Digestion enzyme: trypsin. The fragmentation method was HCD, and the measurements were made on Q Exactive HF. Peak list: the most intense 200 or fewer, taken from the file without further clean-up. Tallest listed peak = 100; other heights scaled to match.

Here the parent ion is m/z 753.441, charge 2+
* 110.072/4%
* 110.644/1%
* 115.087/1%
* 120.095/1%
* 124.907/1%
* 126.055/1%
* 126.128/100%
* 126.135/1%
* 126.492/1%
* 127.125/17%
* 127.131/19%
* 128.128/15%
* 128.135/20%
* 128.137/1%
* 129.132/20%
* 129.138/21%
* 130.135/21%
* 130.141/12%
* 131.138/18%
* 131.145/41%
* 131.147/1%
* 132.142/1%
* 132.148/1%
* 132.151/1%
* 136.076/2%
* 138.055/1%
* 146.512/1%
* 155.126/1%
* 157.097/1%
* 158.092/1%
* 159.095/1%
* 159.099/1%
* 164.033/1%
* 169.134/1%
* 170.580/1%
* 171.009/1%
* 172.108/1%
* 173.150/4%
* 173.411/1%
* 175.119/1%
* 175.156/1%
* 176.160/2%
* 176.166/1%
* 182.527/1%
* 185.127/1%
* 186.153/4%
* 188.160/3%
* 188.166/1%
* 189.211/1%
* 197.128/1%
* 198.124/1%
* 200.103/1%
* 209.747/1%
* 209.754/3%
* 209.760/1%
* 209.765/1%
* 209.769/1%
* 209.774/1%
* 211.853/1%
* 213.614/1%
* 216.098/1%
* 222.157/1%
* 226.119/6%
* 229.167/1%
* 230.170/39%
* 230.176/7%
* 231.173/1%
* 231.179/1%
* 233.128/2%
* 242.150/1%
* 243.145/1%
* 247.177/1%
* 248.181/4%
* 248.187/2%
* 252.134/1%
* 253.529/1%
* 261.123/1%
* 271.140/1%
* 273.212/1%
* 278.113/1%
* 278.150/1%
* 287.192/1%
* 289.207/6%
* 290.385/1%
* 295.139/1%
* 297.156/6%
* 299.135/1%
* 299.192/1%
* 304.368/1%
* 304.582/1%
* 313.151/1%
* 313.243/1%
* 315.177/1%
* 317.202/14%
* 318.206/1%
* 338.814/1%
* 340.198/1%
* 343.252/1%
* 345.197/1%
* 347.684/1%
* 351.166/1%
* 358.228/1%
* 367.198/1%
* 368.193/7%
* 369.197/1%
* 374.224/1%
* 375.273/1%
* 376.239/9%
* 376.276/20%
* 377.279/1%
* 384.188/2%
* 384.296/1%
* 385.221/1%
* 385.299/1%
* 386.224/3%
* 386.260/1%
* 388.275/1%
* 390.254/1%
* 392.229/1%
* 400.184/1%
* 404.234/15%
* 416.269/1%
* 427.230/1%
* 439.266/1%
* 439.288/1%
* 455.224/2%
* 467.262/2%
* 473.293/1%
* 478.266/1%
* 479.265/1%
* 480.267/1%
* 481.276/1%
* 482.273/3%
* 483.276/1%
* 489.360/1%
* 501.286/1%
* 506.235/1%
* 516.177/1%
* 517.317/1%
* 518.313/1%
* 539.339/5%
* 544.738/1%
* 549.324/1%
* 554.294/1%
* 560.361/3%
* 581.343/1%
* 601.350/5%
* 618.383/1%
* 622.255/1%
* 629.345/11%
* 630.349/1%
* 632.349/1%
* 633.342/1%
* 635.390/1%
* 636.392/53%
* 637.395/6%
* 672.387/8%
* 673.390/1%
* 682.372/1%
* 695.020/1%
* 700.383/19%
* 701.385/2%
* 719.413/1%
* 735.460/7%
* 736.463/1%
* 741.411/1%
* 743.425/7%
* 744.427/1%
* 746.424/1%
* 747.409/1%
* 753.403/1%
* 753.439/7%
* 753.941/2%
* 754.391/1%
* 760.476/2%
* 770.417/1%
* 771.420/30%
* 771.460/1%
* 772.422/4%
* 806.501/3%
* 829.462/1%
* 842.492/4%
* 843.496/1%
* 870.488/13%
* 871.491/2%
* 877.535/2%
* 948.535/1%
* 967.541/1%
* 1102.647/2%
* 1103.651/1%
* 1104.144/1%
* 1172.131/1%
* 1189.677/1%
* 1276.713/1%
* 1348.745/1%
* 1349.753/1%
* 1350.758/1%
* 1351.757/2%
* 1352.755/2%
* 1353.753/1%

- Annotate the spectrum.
  376.276 y1 +K[+229.1629], 539.339 y2 +Y, 636.392 y3 +P, 735.460 y4 +V, 806.501 y5 +A, 877.535 y6 +A, 439.266 y6(2+), 1102.647 y8 +PQ, 1189.677 y9 +S, 317.202 b1 +[+229.1629]-S, 404.234 b2 +S, 501.286 b3 +P, 629.345 b4 +Q, 700.383 b5 +A, 771.420 b6 +A, 870.488 b7 +V, 967.541 b8 +P, 618.383 y3-H2O, 386.224 b2-H2O, 682.372 b5-H2O, 289.207 a1, 376.239 a2, 473.293 a3, 601.350 a4, 672.387 a5, 743.425 a6, 842.492 a7, 753.439 precursor(2+), 169.134 VP-CO internal, 172.108 QA-CO internal, 197.128 VP internal, 198.124 PQ-CO internal, 200.103 QA internal, 226.119 PQ internal, 233.128 PY-CO internal, 242.150 AAV internal, 261.123 PY internal, 271.140 QAA internal, 295.139 SPQ-H2O internal, 297.156 PQA internal, 313.151 SPQ internal, 368.193 PQAA internal, 384.188 SPQA internal, 467.262 PQAAV internal, 136.076 immonium Y, 230.170 intact tag, 126.128 reporter ion, 126.135 reporter ion, 127.125 reporter ion, 127.131 reporter ion, 128.128 reporter ion, 128.135 reporter ion, 128.137 reporter ion, 129.132 reporter ion, 129.138 reporter ion, 130.135 reporter ion, 130.141 reporter ion, 131.138 reporter ion, 131.145 reporter ion, 131.147 reporter ion, 132.142 reporter ion+i, 132.148 reporter ion+i, 231.173 intact tag+i, 318.206 b1+i, 369.197 PQAA internal+i, 377.279 y1+i, 630.349 b4+i, 637.395 y3+i, 673.390 a5+i, 701.385 b5+i, 736.463 y4+i, 744.427 a6+i, 753.941 precursor(2+)+i, 772.422 b6+i, 843.496 a7+i, 871.491 b7+i, 1103.651 y8+i

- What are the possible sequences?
  1) [+229.1629]-SSPQAAVPYK[+229.1629] [very high]

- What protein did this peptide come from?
  Activity-dependent neuroprotector homeobox protein (ADNP, Q9H2P0), residues 607 to 616.

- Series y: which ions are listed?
  y1, y2, y3, y4, y5, y6, y8 and y9.

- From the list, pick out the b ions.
  b1, b2, b3, b4, b5, b6, b7 and b8.

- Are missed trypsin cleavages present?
  There are none.